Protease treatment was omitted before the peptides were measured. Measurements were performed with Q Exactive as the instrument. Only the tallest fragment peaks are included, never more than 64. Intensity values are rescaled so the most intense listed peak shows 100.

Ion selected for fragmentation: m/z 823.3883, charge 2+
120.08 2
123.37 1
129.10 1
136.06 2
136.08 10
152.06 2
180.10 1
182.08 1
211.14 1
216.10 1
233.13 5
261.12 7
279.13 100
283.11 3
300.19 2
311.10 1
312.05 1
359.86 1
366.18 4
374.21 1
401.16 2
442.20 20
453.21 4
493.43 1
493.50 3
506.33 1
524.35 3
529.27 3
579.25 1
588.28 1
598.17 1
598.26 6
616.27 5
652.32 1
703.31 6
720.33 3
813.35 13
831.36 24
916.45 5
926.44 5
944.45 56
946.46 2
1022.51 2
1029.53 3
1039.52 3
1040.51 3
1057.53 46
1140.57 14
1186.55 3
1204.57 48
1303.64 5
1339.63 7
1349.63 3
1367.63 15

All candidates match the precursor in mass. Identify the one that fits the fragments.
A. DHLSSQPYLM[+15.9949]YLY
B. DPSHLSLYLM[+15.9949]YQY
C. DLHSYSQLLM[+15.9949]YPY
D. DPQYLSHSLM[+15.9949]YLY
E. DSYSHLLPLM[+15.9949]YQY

Option C: DLHSYSQLLM[+15.9949]YPY.

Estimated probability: 99%
Interpreted peaks: 182.08 [y1], 279.13 [y2], 442.20 [y3], 366.18 [b3], 453.21 [b4], 616.27 [b5], 703.31 [b6], 831.36 [b7], 944.45 [b8], 1057.53 [b9], 529.27 [b9^2+], 1204.57 [b10], 1367.63 [b11], 261.12 [y2-H2O], 598.26 [b5-H2O], 813.35 [b7-H2O], 926.44 [b8-H2O], 1039.52 [b9-H2O], 1040.51 [b9-NH3], 1140.57 [b10-CH4SO], 1186.55 [b10-H2O], 1303.64 [b11-CH4SO], 1349.63 [b11-H2O], 916.45 [a8], 1339.63 [a11], 283.11 [internal M[+15.9949]Y-CO], 311.10 [internal M[+15.9949]Y], 136.08 [immonium Y]